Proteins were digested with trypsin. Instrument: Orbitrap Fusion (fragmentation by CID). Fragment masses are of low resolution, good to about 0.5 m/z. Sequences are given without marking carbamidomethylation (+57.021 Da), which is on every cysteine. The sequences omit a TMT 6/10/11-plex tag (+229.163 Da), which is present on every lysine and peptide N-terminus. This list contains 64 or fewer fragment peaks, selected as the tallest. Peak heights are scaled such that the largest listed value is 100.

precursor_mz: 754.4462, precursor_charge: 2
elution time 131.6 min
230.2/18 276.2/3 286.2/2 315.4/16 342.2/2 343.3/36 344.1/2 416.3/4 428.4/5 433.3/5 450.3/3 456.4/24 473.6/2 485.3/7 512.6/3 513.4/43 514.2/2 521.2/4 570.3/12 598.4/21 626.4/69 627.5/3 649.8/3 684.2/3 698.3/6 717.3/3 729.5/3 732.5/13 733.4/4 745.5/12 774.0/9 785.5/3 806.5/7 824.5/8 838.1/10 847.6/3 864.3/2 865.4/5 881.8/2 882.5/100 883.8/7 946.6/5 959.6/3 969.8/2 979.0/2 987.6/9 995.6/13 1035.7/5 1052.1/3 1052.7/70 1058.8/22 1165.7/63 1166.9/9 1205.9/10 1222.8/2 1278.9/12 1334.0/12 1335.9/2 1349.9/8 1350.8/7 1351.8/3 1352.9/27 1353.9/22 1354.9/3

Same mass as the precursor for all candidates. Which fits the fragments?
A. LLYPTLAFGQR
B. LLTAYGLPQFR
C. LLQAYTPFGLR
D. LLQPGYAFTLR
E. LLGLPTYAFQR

LLGLPTYAFQR, choice E. Matched b and y ions stand at 6 for A, 8 for B, 5 for C, 5 for D and 18 for E.

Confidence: 99%
Marked peaks: 450.3 -> y3+ | 521.2 -> y4+ | 785.5 -> y6+ | 882.5 -> y7+ | 995.6 -> y8+ | 1052.7 -> y9+ | 1165.7 -> y10+ | 343.3 -> b1+ | 456.4 -> b2+ | 513.4 -> b3+ | 626.4 -> b4+ | 824.5 -> b6+ | 987.6 -> b7+ | 1058.8 -> b8+ | 1205.9 -> b9+ | 1334.0 -> b10+ | 286.2 -> y2-NH3+ | 806.5 -> b6-H2O+ | 969.8 -> b7-H2O+ | 315.4 -> a1+ | 428.4 -> a2+ | 485.3 -> a3+ | 598.4 -> a4+ | 959.6 -> a7+ | 745.5 -> p-H2O++ | 514.2 -> b3+ isotope | 627.5 -> b4+ isotope | 1166.9 -> y10+ isotope